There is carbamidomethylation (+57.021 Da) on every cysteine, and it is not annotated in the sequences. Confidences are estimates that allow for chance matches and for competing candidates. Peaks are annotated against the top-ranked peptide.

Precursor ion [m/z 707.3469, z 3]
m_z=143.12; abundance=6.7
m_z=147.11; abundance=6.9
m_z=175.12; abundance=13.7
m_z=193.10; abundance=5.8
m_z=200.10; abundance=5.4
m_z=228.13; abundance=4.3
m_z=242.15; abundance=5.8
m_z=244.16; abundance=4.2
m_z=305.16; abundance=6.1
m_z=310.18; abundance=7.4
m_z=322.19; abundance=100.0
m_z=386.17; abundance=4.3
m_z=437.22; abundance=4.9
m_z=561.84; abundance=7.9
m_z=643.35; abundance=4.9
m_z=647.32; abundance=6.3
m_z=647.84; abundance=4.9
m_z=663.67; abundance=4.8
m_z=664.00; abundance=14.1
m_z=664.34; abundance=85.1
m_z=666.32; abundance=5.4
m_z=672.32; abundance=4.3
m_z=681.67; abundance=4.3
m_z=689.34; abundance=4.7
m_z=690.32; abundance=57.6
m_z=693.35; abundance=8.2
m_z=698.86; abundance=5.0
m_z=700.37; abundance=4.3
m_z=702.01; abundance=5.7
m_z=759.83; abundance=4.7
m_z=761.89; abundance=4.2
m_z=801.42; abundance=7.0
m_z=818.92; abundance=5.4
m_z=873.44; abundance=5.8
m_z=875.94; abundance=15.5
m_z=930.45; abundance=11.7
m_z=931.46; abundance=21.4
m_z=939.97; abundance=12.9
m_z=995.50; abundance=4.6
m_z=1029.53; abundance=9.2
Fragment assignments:
- y1, 147.11
- y2, 310.18
- y6, 700.37
- y7, 801.42
- y8, 930.45
- y9, 1029.53
- y11^2, 647.84
- y13^2, 761.89
- y14^2, 818.92
- y15^2, 875.94
- y16^2, 939.97
- y16-NH3^2, 931.46
Match: [+42.0106]-AQQNNVEHKVETFSGVYK, probability 90%
Modified residues: acetylation on the N-terminus | Formula: C93H142N26O31 | Share of listed intensity explained: 22% | Measured neutral mass: 2119.019 Da | Order not fixed by the main ion series: A1-Q2, V6-E7, H8-K9, F13-V16

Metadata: The analysed material came from Homo sapiens. Experimental condition: strain: NB4; material: cells; medium: RPMI-1640; method: label-free nanoLC-MS/MS, Q Exactive, Top10 HCD. Proteins were cut into peptides with trypsin. The data were collected using HCD fragmentation.